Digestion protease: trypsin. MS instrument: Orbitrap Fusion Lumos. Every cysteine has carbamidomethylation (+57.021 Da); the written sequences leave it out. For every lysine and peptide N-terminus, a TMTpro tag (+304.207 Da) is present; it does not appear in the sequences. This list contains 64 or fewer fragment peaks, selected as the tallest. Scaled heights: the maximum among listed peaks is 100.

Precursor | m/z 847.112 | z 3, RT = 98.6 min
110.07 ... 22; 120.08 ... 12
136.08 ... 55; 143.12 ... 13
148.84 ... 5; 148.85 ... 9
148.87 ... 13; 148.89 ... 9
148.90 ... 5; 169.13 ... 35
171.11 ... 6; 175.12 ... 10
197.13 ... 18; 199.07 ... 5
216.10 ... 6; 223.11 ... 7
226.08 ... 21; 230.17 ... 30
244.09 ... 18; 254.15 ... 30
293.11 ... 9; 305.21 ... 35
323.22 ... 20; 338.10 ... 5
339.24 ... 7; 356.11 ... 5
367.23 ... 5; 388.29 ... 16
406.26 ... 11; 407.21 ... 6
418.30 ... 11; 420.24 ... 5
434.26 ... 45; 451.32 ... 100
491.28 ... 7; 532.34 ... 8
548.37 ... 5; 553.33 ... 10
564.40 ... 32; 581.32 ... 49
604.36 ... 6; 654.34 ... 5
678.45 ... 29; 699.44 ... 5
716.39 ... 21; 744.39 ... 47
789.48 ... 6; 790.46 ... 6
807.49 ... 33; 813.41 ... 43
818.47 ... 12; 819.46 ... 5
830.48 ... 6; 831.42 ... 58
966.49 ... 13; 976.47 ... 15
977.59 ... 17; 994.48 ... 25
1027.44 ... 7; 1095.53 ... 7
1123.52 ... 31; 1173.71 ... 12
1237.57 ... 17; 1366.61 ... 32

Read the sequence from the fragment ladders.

The 3+ precursor ion, m/z 847.112, has neutral mass 2538.314 Da.

The y-ion series, read from the C-terminus, with a start of 19.018 (water plus a proton):
y1 451.32: +432.30 = K(+304.21)
y2 564.40: +113.08 = L/I
y3 678.45: +114.05 = N
y4 807.49: +129.04 = E
y6 977.59: +170.10 = possibly A + V, or G + L/I (order not shown)
y8 1173.71: +196.12 = possibly P + V (order not shown)
Gap between the last y ion and the whole peptide (MH+): 1365.61 = an unread stretch

Take a proton (1.007) as the start and read the b series from the N-terminus:
b1 434.26: +433.25 = E with the terminal +304.21
b2 581.32: +147.06 = F
b3 744.39: +163.07 = Y
b4 831.42: +87.03 = S
b5 994.48: +163.06 = Y
b6 1123.52: +129.04 = E
b7 1237.57: +114.05 = N
b8 1366.61: +129.04 = E

Result: EFYSYENE[196.12][170.10]ENLK, incomplete where a mass is shown. Leu and Ile weigh the same, so both are written L.

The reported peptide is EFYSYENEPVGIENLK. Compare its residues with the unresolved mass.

196.12 Da is PV, whose residues add up to 196.121.
170.10 Da is GI, whose residues add up to 170.106.
Peptide mass: 2538.314 Da (calculated).

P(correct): 99%
Annotated peaks:
451.32,y1
831.42,b4
136.08,Imm-Y
581.32,b2
744.39,b3
434.26,b1
813.41,b4-H2O
305.21,intact tag
169.13,internal-PV-CO
807.49,y4
1366.61,b8
564.40,y2
1123.52,b6
254.15,internal-PVG
678.45,y3
994.48,b5
716.39,a3
226.08,internal-EN-H2O
197.13,internal-PV
244.09,internal-EN
1237.57,b7
977.59,y6
976.47,b5-H2O
966.49,a5
143.12,internal-GI-CO
120.08,Imm-F
1173.71,y8
406.26,a1
553.33,a2
293.11,internal-YE
1095.53,a6
216.10,internal-EN-CO
789.48,y4-H2O
790.46,y4-NH3
171.11,internal-GI
367.23,internal-PVGI